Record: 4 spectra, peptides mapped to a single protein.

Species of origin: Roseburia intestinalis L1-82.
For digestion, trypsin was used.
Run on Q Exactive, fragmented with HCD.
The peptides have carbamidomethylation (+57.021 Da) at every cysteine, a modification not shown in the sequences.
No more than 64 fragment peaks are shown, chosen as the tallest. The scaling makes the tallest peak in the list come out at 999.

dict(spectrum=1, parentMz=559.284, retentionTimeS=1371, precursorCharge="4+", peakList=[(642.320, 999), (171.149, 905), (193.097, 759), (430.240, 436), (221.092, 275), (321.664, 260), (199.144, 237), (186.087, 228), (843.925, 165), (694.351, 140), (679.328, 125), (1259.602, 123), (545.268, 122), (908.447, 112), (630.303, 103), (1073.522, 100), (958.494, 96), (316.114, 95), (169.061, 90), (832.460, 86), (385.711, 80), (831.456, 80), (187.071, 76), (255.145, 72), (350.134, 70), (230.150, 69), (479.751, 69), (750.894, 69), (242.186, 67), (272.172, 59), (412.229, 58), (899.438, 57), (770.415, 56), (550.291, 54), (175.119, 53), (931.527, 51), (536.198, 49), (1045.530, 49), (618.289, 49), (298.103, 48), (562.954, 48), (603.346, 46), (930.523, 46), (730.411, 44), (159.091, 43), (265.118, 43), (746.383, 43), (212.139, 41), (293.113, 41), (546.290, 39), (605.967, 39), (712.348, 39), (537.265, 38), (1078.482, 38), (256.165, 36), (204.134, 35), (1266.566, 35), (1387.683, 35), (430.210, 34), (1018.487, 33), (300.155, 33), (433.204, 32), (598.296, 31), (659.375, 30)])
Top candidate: VVGYEGEIKWDSTKPDGTPR
Match probability: 0.99
Competing matches: none
Peaks accounted for: 642.320 = y6, 171.149 = a2, 193.097 = int(GY-CO), 430.240 = y4, 221.092 = int(GY), 321.664 = y6²⁺, 199.144 = b2, 843.925 = y15²⁺, 694.351 = y12²⁺, 679.328 = y18³⁺, 1259.602 = y11, 545.268 = y5, 908.447 = y16²⁺, 630.303 = y11²⁺, 1073.522 = y10, 958.494 = y9, 316.114 = int(EGE), 169.061 = int(EG-H2O), 385.711 = y7²⁺, 187.071 = int(EG), 255.145 = y2-NH3, 350.134 = int(GYE), 230.150 = int(TK), 479.751 = y9²⁺, 750.894 = y13²⁺, 242.186 = int(IK), 272.172 = y2, 412.229 = y4-H2O, 899.438 = y16-H2O²⁺, 770.415 = y7, 175.119 = y1, 298.103 = int(EGE-H2O), 562.954 = y15³⁺, 159.091 = imm(W), 265.118 = int(YE-CO), 212.139 = int(TK-H2O), 293.113 = int(YE), 605.967 = y16³⁺, 712.348 = y19³⁺, 537.265 = y10²⁺, 256.165 = b3, 1387.683 = y12, 430.210 = int(KWD), 1018.487 = y18²⁺, 300.155 = int(GEI)

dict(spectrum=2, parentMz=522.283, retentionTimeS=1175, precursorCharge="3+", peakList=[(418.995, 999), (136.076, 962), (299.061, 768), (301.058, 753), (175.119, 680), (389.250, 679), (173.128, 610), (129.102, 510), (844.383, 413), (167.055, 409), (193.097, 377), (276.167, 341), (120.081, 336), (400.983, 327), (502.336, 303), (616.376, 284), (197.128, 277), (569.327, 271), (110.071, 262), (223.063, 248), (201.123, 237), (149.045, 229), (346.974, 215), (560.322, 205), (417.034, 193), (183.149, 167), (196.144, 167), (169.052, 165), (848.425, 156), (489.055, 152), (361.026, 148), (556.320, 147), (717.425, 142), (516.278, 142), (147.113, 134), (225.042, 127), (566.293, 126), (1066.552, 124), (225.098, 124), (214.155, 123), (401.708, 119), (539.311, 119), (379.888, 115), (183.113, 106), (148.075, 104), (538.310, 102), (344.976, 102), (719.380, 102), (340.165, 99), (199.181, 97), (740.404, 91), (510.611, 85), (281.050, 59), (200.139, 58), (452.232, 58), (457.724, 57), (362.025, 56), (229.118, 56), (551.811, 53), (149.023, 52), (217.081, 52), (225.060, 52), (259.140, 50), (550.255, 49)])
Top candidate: QLEKEGYTNIITR
Match probability: 0.99
Competing matches: none
Peaks accounted for: 136.076 = imm(Y), 175.119 = y1, 389.250 = y3, 276.167 = y2, 502.336 = y4, 616.376 = y5, 717.425 = y6, 516.278 = precursor-H2O³⁺, 1066.552 = y9, 214.155 = a2, 259.140 = y2-NH3

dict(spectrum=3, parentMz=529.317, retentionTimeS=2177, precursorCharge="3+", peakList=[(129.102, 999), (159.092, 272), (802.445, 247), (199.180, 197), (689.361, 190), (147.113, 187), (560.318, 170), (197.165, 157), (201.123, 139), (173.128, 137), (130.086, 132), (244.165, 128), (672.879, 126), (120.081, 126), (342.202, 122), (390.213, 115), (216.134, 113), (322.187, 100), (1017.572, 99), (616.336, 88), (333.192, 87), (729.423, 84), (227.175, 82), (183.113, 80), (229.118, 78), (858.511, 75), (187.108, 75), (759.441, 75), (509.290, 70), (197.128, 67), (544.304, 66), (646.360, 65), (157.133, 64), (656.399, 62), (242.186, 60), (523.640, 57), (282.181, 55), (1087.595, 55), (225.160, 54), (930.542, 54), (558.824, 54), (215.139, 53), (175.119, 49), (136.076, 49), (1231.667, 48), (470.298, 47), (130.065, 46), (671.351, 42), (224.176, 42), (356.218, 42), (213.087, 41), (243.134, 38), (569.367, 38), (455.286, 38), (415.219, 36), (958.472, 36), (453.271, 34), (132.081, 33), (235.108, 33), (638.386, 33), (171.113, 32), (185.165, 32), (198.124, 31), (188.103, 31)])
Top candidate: KLLDVSKLEGLGWK
Match probability: 0.99
Competing matches: none
Peaks accounted for: 129.102 = y1-H2O, 159.092 = imm(W), 802.445 = y7, 199.180 = int(LL-CO), 689.361 = y6, 147.113 = y1, 560.318 = y5, 201.123 = int(LD-CO), 130.086 = y1-NH3, 672.879 = y12²⁺, 342.202 = int(LLD), 390.213 = y3, 216.134 = int(SK), 1017.572 = y9, 616.336 = y11²⁺, 333.192 = y2, 729.423 = y13²⁺, 227.175 = int(LL), 229.118 = int(LD), 187.108 = int(VS), 509.290 = y9²⁺, 656.399 = b6, 242.186 = b2, 523.640 = precursor-NH3³⁺, 225.160 = b2-NH3, 930.542 = y8, 558.824 = y10²⁺, 215.139 = int(LE-CO), 1231.667 = y11, 470.298 = b4, 671.351 = y6-H2O, 224.176 = b2-H2O, 243.134 = int(LE), 569.367 = b5, 415.219 = int(LDVS), 453.271 = b4-NH3, 638.386 = b6-H2O, 171.113 = int(GL), 198.124 = int(SK-H2O)

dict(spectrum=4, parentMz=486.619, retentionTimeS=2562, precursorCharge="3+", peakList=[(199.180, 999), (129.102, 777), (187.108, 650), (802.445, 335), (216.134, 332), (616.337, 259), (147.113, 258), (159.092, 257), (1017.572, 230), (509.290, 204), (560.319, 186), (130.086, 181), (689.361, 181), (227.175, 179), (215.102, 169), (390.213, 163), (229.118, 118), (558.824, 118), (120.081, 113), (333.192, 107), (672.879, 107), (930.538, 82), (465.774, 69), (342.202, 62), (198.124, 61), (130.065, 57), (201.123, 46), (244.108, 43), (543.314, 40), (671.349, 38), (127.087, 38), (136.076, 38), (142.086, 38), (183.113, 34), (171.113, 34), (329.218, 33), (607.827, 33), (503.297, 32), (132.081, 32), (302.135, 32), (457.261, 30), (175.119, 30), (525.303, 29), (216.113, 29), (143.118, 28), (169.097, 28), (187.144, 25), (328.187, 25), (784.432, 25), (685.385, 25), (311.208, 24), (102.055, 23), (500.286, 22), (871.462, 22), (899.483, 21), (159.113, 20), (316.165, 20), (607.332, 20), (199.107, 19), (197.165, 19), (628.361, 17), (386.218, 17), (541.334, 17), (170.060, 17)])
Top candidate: LLDVSKLEGLGWK
Match probability: 0.99
Competing matches: none
Peaks accounted for: 199.180 = a2, 129.102 = y1-H2O, 187.108 = int(VS), 802.445 = y7, 216.134 = int(SK), 616.337 = y11²⁺, 147.113 = y1, 159.092 = imm(W), 1017.572 = y9, 509.290 = y9²⁺, 560.319 = y5, 130.086 = y1-NH3, 689.361 = y6, 227.175 = b2, 215.102 = int(DV), 390.213 = y3, 229.118 = int(LD), 558.824 = y10²⁺, 333.192 = y2, 672.879 = y12²⁺, 930.538 = y8, 465.774 = y8²⁺, 342.202 = b3, 198.124 = int(SK-H2O), 201.123 = int(LD-CO), 244.108 = int(GW), 671.349 = y6-H2O, 171.113 = int(GL), 329.218 = int(SKL), 607.827 = y11-NH3²⁺, 503.297 = y4, 302.135 = int(DVS), 457.261 = y8-NH3²⁺, 216.113 = int(GW-CO), 143.118 = int(GL-CO), 169.097 = int(VS-H2O), 328.187 = int(LDV), 784.432 = y7-H2O, 311.208 = int(SKL-H2O), 102.055 = imm(E), 500.286 = y9-H2O²⁺, 159.113 = int(VS-CO), 316.165 = y2-NH3, 607.332 = y11-H2O²⁺

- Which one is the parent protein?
  GDP-L-fucose synthase (fcl, C7G786).

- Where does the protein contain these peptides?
  QLEKEGYTNIITR (28-40), VVGYEGEIKWDSTKPDGTPR (260-279), KLLDVSKLEGLGWK (280-293), LLDVSKLEGLGWK (281-293).

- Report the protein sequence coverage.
  47 of 318 residues covered (15%).